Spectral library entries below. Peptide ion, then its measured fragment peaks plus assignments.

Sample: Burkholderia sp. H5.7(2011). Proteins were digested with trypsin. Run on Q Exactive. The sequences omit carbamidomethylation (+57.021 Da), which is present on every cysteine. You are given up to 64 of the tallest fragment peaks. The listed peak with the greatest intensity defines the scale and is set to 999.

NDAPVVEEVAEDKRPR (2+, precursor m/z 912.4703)
151.52 17
152.06 15
157.11 18 y1-H2O
175.12 17 y1
209.29 26
209.31 30
230.08 84 b2
272.17 101 y2
296.20 19 int. PVV
301.12 96 b3
303.66 15
400.27 24
497.23 17 b5
539.35 16
554.29 17
556.37 393 y4
596.30 19 b6
654.37 17 y5-NH3
664.85 22
671.40 51 y5
753.91 20
754.41 67
762.42 50 y13++
762.91 238
789.43 70 y14-NH3++
789.93 85 y14-NH3++ isotope
797.93 110 y14++
798.43 999
847.44 29
854.42 25
855.96 26
860.94 21
882.95 25
891.45 21
895.45 17
895.94 24
903.97 231 precursor-NH3++
904.46 461
905.17 41
920.86 21
969.45 19
970.53 19 y8
971.55 19
1100.60 20
1211.61 20 y10-NH3
1212.60 22
1229.64 29
1269.56 57
1524.83 26
1553.76 30
Certainty: 99%

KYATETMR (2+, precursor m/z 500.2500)
70.07 176
72.08 153
74.06 57 imm(T)
84.05 69 imm(E-H2O)
84.08 999 imm(K-NH3)
86.10 328
101.07 101
101.11 80 a1
110.07 81
120.08 53
129.10 896
130.09 42
136.08 123 imm(Y)
141.10 64
147.11 47
153.07 39
155.12 50
158.09 40 y1-NH3
169.10 74
171.08 52
175.12 205 y1
182.13 96
183.11 84
183.15 53
185.17 84
187.15 45
200.14 129
210.09 36
210.12 50
215.14 66
228.13 39
247.14 75
292.17 47 b2
297.12 40
300.14 38
354.14 59
378.70 36
386.74 35
387.15 44
407.21 62 y3
431.27 54
433.24 53
444.19 45
465.24 151
472.29 66
473.22 109
483.20 52
483.27 59
491.30 150
536.25 38 y4
560.32 142
572.30 46
636.24 44
637.30 116 y5
638.30 35
655.34 45
659.38 137
708.33 483 y6
719.34 57
756.40 122
768.42 52
772.47 245
832.42 36
871.40 425 y7
Certainty: 99%